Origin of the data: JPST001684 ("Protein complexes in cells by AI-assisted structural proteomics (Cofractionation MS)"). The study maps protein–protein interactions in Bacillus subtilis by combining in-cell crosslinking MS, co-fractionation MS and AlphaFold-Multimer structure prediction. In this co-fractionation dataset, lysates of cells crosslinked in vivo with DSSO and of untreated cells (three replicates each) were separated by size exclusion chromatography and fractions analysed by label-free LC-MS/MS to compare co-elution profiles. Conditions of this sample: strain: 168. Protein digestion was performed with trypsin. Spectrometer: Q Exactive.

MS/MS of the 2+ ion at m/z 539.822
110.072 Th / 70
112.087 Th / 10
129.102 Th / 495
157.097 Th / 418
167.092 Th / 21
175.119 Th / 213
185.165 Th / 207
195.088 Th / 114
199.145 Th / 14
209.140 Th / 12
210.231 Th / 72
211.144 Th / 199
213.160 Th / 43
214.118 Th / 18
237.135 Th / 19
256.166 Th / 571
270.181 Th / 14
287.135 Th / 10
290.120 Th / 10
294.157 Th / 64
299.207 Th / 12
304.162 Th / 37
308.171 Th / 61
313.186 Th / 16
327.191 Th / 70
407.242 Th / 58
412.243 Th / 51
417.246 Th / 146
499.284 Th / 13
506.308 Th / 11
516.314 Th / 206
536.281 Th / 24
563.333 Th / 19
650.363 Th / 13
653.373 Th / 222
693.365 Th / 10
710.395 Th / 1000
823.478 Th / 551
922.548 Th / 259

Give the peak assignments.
{"175.119": "y1 +R", "304.162": "y2 +E", "417.246": "y3 +L", "516.314": "y4 +V", "653.373": "y5 +H", "327.191": "y5(2+)", "710.395": "y6 +G", "823.478": "y7 +I", "412.243": "y7(2+)", "922.548": "y8 +V", "157.097": "b2 +GV", "256.166": "b3 +V", "563.333": "b6 +IGH", "287.135": "y2-NH3", "499.284": "y4-NH3", "693.365": "y6-NH3", "129.102": "a2", "167.092": "internal GH-CO", "185.165": "internal VI-CO", "195.088": "internal GH", "199.145": "internal VV", "209.140": "internal HV-CO", "213.160": "internal VI", "237.135": "internal HV", "270.181": "internal VIG", "294.157": "internal GHV", "308.171": "internal IGH", "407.242": "internal VIGH", "110.072": "immonium H", "112.087": "immonium R-NH3"}

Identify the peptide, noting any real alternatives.
GVVIGHVLER - almost certain

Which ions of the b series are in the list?
b2, b3 and b6.